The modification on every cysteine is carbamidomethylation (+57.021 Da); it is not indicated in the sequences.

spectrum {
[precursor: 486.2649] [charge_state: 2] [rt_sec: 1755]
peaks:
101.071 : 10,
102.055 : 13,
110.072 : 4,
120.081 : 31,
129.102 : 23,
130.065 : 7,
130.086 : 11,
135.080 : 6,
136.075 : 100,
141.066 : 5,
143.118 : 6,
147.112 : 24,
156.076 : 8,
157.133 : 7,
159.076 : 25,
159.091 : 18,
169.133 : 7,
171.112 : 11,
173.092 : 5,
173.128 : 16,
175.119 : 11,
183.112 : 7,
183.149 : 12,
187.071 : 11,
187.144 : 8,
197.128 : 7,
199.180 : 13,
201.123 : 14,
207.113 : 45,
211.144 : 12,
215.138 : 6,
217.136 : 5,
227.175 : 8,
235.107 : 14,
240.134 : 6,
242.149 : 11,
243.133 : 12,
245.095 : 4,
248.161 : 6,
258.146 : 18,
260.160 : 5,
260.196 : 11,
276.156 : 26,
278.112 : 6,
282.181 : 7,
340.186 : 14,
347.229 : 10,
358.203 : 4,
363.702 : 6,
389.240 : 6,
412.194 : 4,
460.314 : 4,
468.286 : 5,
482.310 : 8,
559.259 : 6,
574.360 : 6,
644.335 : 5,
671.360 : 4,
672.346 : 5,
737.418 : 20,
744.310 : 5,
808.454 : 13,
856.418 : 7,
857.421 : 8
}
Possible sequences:
* YAYNISLK (prob. 0.99)
Chemical formula: C46H70N10O13
Monoisotopic mass: 970.5124 Da
Precursor mass error: +2.9 ppm
Intensity explained: 37%
From protein: Translation initiation factor eIF2B subunit epsilon (EIF2B5, Q13144)
Residues: 583-590
Taxon: Homo sapiens
Neutral mass: 970.515 Da
Fragment assignments:
- 129.102: y1-H2O+
- 130.086: y1-NH3+
- 136.075: immonium Y
- 147.112: y1+
- 207.113: a2+
- 235.107: b2+
- 260.196: y2+
- 347.229: y3+
- 460.314: y4+
- 574.360: y5+
- 737.418: y6+
- 808.454: y7+

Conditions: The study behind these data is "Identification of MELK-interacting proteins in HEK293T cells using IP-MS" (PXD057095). Origin (species): Homo sapiens. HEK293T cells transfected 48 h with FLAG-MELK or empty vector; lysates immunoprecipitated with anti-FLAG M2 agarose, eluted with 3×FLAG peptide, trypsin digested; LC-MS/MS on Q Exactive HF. Sample details: strain: HEK293T; material: cell lysate; extract: anti-FLAG immunoprecipitate, 3×FLAG peptide eluate; time: 48 h after transfection. Digestion protease: trypsin. MS instrument: Q Exactive HF | fragmentation: HCD.